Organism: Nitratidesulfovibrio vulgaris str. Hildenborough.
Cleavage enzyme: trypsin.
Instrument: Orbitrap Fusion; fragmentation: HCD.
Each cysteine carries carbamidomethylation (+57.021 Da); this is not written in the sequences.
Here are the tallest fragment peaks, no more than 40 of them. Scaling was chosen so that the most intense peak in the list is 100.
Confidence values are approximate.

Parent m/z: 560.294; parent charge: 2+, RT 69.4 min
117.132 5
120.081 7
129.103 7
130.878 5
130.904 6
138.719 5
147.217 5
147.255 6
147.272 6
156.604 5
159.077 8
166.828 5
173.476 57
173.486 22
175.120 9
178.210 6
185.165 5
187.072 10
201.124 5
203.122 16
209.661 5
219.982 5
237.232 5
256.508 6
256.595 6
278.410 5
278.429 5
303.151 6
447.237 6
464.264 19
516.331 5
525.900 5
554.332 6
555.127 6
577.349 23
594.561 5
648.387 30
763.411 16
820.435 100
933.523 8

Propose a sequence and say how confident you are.
1) ADIGDAIAAFR, 99%

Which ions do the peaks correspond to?
120.081 -> Imm-F; 159.077 -> a2; 175.120 -> y1; 187.072 -> b2; 447.237 -> y4-17; 464.264 -> y4; 577.349 -> y5; 648.387 -> y6; 763.411 -> y7; 820.435 -> y8; 933.523 -> y9